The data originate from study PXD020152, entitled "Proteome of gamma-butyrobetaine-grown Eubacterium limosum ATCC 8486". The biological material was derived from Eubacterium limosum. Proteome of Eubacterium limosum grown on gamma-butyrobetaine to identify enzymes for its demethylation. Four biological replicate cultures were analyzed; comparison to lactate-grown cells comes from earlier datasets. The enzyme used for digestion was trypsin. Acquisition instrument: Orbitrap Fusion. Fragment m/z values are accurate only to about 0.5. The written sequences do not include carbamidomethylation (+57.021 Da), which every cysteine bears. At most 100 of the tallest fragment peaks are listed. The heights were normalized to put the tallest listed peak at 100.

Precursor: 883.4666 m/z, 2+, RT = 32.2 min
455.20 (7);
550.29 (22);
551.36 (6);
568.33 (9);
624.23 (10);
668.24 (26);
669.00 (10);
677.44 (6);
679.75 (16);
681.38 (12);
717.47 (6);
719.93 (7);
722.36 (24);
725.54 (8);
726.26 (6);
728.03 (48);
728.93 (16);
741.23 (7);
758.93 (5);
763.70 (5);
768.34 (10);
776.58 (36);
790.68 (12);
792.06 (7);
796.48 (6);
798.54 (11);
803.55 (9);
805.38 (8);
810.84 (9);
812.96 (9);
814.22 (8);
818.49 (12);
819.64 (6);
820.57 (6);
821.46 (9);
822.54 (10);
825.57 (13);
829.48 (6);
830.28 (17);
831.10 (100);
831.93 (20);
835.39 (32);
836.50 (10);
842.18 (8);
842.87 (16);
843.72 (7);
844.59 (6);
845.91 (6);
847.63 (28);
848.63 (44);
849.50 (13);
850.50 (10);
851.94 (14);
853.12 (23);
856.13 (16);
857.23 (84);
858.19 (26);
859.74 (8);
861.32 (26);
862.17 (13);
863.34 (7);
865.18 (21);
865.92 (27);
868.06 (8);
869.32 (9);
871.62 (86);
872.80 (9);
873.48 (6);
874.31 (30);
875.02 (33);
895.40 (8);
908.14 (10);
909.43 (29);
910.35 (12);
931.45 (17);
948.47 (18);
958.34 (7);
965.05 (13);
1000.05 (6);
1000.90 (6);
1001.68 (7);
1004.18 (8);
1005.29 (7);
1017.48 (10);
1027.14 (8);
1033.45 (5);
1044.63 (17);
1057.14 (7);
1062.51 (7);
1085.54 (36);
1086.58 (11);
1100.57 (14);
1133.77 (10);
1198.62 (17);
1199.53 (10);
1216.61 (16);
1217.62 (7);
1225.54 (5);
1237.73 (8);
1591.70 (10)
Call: LTTDHLHIIGDIFDR
ID confidence: secure, 99%
Also possible: none
Modified residues: none
Elemental formula: C79H124N22O24
Share of listed intensity explained: 21%
Bond coverage: 8 of 14
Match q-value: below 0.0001
Protein: Fructose-1,6-bisphosphatase class 3 (fbp, A0AAC9W1U4)
Residues whose order the peaks leave open: L1-T2, T3-H5, G10-D11, I12-D14
Peak assignments:
y4	550.29
y4 13C	551.36
b5	568.33
b6	681.38
y6	722.36
y13^2+	776.58
y7	835.39
y7 13C	836.50
prec-18^2+	874.31
b8	931.45
y8	948.47
b9	1044.63
y9	1085.54
y9 13C	1086.58
y10 or b11-18	1198.62
b11	1216.61
b11 13C	1217.62
b14	1591.70